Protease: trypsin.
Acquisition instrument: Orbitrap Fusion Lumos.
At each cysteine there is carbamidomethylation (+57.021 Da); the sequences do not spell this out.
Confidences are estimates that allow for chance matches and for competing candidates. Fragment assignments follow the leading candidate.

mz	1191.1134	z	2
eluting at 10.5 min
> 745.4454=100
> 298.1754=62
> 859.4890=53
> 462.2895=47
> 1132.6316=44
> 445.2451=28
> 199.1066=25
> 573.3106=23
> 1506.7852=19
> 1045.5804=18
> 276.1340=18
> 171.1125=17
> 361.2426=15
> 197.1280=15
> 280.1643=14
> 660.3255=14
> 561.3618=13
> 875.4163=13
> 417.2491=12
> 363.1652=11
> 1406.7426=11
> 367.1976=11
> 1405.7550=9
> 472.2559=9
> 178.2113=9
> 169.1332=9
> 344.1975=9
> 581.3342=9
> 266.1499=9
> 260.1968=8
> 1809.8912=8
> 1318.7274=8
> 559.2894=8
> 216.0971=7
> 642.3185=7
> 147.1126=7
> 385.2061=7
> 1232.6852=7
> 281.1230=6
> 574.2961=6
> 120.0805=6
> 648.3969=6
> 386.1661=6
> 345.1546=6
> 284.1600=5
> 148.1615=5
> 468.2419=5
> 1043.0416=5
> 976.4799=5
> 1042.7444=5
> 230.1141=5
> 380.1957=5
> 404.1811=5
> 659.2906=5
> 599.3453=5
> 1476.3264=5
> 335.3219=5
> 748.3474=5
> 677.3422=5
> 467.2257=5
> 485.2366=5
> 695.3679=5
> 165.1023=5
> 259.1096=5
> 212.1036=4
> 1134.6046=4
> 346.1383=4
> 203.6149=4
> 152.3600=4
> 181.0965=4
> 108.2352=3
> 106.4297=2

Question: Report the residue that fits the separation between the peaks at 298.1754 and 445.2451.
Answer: Observed 147.0697, residue mass 147.0684, matched to phenylalanine (F).

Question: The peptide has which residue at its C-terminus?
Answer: It is lysine (K).

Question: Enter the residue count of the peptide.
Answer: 23 residues.

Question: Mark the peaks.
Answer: y1 +K 147.11; y2 +I 260.20; y3 +T 361.24; y4 +T 462.29; y5 +V 561.36; y6 +S 648.40; y7 +P 745.45; y8 +N 859.49; y10 +SV 1045.58; y11 +S 1132.63; y13 +SV 1318.73; y14 +S 1405.76; y15 +T 1506.79; b2 +TP 199.11; b3 +V 298.18; b4 +F 445.25; b5 +Q 573.31; b6 +S 660.33; b8 +SQ 875.42; b9 +T 976.48; b2-18 181.10; b3-18 280.16; b6-18 642.32; a2 171.11; a4 417.25; internal-PV-28 169.13; internal-PV 197.13; internal-NP 212.10; internal-QS 216.10; internal-QT 230.11; internal-PSV-18 266.15; internal-FQ 276.13; internal-PSV 284.16; internal-PVF 344.20; internal-FQS-18 345.15; internal-FQS 363.17; internal-PSVT 385.21; internal-PVFQ 472.26; internal-PVFQS 559.29; Imm-F 120.08

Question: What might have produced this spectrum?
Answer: TPVFQSSQTSSVSSVNPSVTTIK, probability 99%

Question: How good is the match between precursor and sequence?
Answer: The mass error is 0.0 ppm, as the calculated m/z is 1191.1134.

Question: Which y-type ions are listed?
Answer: y1, y2, y3, y4, y5, y6, y7, y8, y10, y11, y13, y14 and y15.

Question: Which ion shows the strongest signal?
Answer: The ion at m/z 745.4454 is y7, corresponding to the last 7 residues (PSVTTIK), charge 1+.

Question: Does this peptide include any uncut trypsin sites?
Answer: Zero missed sites.